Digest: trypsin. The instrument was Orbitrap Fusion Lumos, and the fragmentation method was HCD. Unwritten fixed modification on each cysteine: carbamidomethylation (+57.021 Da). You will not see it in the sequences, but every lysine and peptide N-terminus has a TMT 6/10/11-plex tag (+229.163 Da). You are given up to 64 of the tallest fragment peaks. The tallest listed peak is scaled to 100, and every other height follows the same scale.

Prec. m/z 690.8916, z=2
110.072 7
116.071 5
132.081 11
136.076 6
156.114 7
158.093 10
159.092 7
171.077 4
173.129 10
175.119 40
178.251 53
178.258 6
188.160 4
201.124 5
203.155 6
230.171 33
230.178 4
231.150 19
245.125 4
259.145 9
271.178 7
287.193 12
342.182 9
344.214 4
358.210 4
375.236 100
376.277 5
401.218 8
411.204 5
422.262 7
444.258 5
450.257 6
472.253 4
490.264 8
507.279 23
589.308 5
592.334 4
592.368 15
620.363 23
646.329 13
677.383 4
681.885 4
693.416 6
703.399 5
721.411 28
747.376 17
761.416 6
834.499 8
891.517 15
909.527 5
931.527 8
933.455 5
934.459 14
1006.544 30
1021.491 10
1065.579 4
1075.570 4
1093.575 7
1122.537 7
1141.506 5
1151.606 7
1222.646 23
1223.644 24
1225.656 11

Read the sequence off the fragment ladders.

Precursor m/z 690.8916 at 2+ works out to 1379.769 Da neutral mass.

y series read C-terminus first; origin at water plus a proton (19.018):
y1 175.119: +156.101 = R
y3 375.236: +200.117 = a gap (could be L/I + S, or T + V, in either order)
y4 490.264: +115.028 = possibly D
y? 761.416: +271.152 = a gap of unknown composition
y? 931.527: +170.111 = a gap (could be A + V, or G + L/I, in either order)
Last y -> MH+ (whole peptide): 449.25 = a gap (could be G + Y, after taking off the terminal +229.16, in either order)

b-ion series, N-terminus onward, starting at 1.007 (a proton):
b1 287.193: +286.186 = G with the terminal +229.16
b2 450.257: +163.064 = Y
b3 507.279: +57.022 = G
b4 620.363: +113.084 = L/I
b5 721.411: +101.048 = T
b6 834.499: +113.088 = L/I
b7 891.517: +57.018 = G
b8 1006.544: +115.027 = possibly D
b9 1093.575: +87.031 = S
MH+ - H2O - last b ion: 269.19 = a gap (could be L/I + R, in either order)

b 1093.575 plus y 175.119 differs from the neutral mass plus two protons by 113.09 = L/I

Combined: GYGLTLG[115.027 Da]SLR. These steps give only the mass of each gap. Leu and Ile weigh the same, so both are written L.

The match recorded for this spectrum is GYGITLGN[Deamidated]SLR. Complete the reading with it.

115.027 Da is N[Deamidated], whose residues add up to 115.027.
Calculated mass 1379.761 Da; observed 1379.769 Da.

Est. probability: 99%
Interpreted peaks:
136.076,imm Y
158.093,y1-17
173.129,internal-SL-28
175.119,y1
201.124,internal-SL
230.171,cleaved tag
271.178,y2-17
287.193,b1
358.210,y3-17
375.236,y3
422.262,a2
450.257,b2
472.253,y4-18
490.264,y4
507.279,b3
592.368,a4
620.363,b4
681.885,prec-18^2
693.416,a5
703.399,b5-18
721.411,b5
761.416,y7
834.499,b6
891.517,b7
931.527,y9
1006.544,b8
1065.579,a9
1075.570,b9-18
1093.575,b9